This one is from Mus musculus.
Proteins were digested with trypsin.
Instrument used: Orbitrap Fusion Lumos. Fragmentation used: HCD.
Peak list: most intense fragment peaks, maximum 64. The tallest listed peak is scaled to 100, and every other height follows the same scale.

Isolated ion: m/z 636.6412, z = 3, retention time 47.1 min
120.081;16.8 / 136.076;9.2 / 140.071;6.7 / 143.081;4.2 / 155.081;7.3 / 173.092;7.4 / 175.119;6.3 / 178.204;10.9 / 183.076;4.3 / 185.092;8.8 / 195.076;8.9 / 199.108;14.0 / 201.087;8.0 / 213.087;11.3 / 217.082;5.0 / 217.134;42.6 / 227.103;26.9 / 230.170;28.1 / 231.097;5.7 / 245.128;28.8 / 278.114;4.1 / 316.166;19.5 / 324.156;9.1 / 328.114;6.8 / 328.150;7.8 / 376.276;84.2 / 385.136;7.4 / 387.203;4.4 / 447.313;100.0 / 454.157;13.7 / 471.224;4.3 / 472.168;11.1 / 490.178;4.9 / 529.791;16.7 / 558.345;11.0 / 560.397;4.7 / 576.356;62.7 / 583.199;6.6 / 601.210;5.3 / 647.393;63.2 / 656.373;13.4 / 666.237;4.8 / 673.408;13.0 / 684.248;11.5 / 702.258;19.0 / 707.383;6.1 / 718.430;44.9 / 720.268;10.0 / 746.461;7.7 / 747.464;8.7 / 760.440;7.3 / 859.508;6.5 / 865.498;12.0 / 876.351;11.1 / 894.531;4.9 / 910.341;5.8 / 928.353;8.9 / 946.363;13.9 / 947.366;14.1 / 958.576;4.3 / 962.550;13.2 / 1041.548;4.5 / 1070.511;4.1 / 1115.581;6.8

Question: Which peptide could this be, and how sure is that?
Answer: ETDGSETPEPFAAEAK[TMT6plex]
Reliability: 0.99
Lower-ranked matches: none close

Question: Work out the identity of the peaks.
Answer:
376.276 y1+
447.313 y2+
576.356 y3+
647.393 y4+
718.430 y5+
865.498 y6+
962.550 y7+
231.097 b2+
490.178 b5+
720.268 b7+
946.363 b9+
558.345 y3-H2O+
213.087 b2-H2O+
328.114 b3-H2O+
385.136 b4-H2O+
472.168 b5-H2O+
601.210 b6-H2O+
702.258 b7-H2O+
928.353 b9-H2O+
143.081 int(AA)
173.092 int(AE-CO)
183.076 int(AE-H2O)
199.108 int(TP)
201.087 int(AE)
217.082 int(TD)
217.134 int(PF-CO)
227.103 int(PE)
245.128 int(PF)
316.166 int(PFA)
324.156 int(PEP)
328.150 int(ETP)
387.203 int(PFAA)
471.224 int(PEPF)
120.081 Imm-F
230.170 intact tag
947.366 b9+ isotope

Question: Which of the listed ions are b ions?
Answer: b2, b5, b7 and b9.

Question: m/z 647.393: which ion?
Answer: Ion: y4+. m/z: 647.393. Corresponds to the last 4 residues (AEAK), charge 1+.

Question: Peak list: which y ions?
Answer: y1, y2, y3, y4, y5, y6 and y7.